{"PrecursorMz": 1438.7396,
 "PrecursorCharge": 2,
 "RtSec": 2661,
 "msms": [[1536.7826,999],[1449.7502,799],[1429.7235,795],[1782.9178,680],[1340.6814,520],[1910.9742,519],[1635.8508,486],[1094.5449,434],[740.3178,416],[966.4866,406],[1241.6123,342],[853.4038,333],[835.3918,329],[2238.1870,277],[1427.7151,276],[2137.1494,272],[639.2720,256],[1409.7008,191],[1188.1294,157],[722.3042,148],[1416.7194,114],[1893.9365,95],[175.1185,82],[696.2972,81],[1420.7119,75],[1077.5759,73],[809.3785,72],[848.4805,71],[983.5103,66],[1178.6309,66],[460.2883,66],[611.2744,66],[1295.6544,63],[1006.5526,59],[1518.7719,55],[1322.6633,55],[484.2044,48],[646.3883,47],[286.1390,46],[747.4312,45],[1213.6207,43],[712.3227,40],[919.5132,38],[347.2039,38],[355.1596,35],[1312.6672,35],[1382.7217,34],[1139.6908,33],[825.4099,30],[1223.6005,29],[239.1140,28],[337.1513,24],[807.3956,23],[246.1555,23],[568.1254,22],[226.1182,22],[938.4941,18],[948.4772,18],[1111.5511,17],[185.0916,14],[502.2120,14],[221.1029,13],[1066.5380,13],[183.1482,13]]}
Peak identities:
  175.12 y1+
  246.16 y2+
  347.20 y3+
  460.29 y4+
  646.39 y6+
  747.43 y7+
  848.48 y8+
  919.51 y9+
  1006.55 y10+
  1178.63 y12+
  1449.75 y15+
  1536.78 y16+
  1635.85 y17+
  1782.92 y18+
  1910.97 y19+
  2137.15 y21+
  2238.19 y22+
  1188.13 y23++
  185.09 b2+
  286.14 b3+
  502.21 b5+
  639.27 b6+
  740.32 b7+
  853.40 b8+
  966.49 b9+
  1094.54 b10+
  1241.61 b11+
  1340.68 b12+
  1427.72 b13+
  1518.77 y16-H2O+
  1893.94 y19-NH3+
  355.16 b4-H2O+
  484.20 b5-H2O+
  722.30 b7-H2O+
  835.39 b8-H2O+
  948.48 b9-H2O+
  1223.60 b11-H2O+
  1322.66 b12-H2O+
  1409.70 b13-H2O+
  611.27 a6+
  712.32 a7+
  825.41 a8+
  938.49 a9+
  1213.62 a11+
  1429.72 parent-H2O++
  221.10 internal HT-H2O
  239.11 internal HT
Match: [Acetyl]-AATSEHTILQFVSPSSTASATTSVLTAR - 99%
Molecular formula: C123H202N34O45
Theoretical neutral mass: 2875.4563 Da
Error: +2.9 ppm
Bond coverage: 21 of 27

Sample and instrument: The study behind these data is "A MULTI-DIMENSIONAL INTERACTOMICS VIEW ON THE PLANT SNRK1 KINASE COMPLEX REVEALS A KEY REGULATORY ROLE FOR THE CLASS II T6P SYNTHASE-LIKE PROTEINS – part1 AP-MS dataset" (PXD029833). Sample origin: Arabidopsis thaliana. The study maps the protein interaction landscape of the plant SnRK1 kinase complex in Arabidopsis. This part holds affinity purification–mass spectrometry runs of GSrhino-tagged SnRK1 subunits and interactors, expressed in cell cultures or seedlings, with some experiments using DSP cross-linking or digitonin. Proteins were proteolysed with trypsin.